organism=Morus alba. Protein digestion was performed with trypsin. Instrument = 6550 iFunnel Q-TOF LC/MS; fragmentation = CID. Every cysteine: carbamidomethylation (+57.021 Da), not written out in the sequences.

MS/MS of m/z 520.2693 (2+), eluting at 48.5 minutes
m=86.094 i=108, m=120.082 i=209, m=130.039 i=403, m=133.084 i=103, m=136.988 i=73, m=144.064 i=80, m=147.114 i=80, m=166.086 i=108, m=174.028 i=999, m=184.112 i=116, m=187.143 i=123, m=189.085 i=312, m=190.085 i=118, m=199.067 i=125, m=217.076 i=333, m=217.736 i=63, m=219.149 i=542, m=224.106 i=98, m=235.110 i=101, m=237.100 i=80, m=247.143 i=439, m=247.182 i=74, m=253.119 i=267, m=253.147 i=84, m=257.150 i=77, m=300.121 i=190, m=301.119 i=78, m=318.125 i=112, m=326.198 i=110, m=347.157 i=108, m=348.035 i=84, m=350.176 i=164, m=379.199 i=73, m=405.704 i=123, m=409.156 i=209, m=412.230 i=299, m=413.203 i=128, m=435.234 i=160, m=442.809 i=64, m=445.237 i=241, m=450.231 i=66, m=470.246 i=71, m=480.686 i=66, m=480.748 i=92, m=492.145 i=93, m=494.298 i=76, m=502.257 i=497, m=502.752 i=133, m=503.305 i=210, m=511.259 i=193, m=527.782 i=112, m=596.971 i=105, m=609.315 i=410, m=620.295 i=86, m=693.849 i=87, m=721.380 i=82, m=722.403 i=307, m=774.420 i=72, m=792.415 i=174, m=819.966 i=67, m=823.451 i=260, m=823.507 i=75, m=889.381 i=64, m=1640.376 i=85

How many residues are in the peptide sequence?
Its length is 9 residues.

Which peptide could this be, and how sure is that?
DTTLDTFVK, near certain, 99%

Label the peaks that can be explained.
86.094 imm. L/I; 120.082 imm. F; 147.114 y1; 189.085 a2; 199.067 b2-H2O; 300.121 b3-H2O; 318.125 b3; 412.230 y7^2; 413.203 b4-H2O; 494.298 y4; 511.259 precursor-H2O^2; 609.315 y5; 722.403 y6; 823.451 y7

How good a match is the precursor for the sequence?
Calculated m/z: 520.2689; error: +0.7 ppm.

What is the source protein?
Heterogeneous nuclear ribonucleoprotein 27C (L484_004859, W9QFM0, Morus notabilis), residues 29 to 37.

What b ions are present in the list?
b3.